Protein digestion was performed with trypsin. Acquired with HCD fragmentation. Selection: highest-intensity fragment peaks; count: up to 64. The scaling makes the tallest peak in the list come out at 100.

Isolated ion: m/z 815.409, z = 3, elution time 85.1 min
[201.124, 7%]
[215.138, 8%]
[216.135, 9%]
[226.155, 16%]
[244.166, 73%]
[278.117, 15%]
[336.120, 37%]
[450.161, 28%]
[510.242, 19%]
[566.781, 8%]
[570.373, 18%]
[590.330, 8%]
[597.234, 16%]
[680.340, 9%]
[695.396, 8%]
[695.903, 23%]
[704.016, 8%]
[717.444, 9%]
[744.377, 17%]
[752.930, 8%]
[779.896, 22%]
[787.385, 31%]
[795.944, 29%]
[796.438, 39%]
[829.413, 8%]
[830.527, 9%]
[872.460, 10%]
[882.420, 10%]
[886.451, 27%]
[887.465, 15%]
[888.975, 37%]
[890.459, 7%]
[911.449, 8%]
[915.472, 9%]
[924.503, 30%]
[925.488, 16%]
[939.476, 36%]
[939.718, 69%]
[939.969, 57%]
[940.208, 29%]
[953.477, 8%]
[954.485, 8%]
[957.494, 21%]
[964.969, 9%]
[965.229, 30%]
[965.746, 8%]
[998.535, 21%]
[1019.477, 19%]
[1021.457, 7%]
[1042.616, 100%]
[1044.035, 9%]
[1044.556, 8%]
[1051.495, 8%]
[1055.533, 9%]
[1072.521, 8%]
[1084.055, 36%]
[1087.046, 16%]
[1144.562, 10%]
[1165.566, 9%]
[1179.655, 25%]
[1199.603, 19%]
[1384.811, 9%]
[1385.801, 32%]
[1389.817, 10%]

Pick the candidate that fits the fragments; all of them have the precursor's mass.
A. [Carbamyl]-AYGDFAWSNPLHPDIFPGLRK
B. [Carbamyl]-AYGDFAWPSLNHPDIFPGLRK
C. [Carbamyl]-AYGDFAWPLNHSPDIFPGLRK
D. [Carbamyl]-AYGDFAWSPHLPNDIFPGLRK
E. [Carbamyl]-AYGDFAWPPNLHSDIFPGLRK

Answer: A, [Carbamyl]-AYGDFAWSNPLHPDIFPGLRK. Matched b and y ion counts: 17 for A, 15 for B, 13 for C, 12 for D and 12 for E.

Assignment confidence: high, 99%
Ion assignments: 278.12: b2, 336.12: YGD internal, 450.16: b4, 570.37: y5, 590.33: y10^2, 597.23: b5, 695.40: y12^2, 717.44: y6, 795.94: y14^2, 830.53: y7, 888.98: y15^2, 924.50: y16^2, 1042.62: y9, 1055.53: y18^2, 1084.06: y19^2, 1165.57: y20^2, 1179.66: y10, 1389.82: y12